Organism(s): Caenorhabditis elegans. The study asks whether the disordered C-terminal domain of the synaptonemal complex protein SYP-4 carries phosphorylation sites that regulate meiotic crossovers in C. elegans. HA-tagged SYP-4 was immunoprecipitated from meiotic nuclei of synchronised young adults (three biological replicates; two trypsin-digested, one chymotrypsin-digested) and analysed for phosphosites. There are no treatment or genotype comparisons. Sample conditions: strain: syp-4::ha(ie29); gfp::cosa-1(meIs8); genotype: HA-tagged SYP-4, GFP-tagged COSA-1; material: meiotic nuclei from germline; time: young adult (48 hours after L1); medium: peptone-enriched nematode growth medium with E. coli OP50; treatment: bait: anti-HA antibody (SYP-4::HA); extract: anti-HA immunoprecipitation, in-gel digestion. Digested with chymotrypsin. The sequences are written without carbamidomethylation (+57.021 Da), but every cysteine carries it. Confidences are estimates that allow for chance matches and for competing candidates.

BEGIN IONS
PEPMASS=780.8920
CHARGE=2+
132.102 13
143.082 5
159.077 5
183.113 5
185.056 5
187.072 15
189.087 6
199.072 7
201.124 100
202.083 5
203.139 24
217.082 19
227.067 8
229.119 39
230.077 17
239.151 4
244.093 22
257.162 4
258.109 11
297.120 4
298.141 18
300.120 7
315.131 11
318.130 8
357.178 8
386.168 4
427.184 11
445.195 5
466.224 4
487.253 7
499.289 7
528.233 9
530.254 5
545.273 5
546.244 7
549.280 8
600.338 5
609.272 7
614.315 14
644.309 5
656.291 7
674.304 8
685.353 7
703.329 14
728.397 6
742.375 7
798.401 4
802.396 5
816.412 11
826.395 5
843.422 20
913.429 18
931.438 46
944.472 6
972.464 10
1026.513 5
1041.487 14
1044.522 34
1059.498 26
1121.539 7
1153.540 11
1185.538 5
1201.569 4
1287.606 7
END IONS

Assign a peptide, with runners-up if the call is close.
DLSETQKEIQDAAL
Assignment confidence: 0.99
Runners-up: none close

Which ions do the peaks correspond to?
y1 (132.102) | AA internal (143.082) | DA-CO internal (159.077) | DA internal (187.072) | SE-CO internal (189.087) | SE-H2O internal (199.072) | a2 (201.124) | y2 (203.139) | SE internal (217.082) | b2 (229.119) | QD internal (244.093) | QK internal (257.162) | DAA internal (258.109) | b3-H2O (298.141) | SET-H2O internal (300.120) | QDA internal (315.131) | SET internal (318.130) | IQD internal (357.178) | QDAA internal (386.168) | b4-H2O (427.184) | b4 (445.195) | b8^2+ (466.224) | ETQK internal (487.253) | QKEI internal (499.289) | b5-H2O (528.233) | b5 (546.244) | y11-H2O^2+ (614.315) | b11^2+ (644.309) | b6-H2O (656.291) | b6 (674.304) | b7 (802.396) | b8-H2O (913.429) | b8 (931.438) | b9-H2O (1026.513) | b9 (1044.522) | b11 (1287.606)

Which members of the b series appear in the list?
b2, b4, b5, b6, b7, b8, b9 and b11.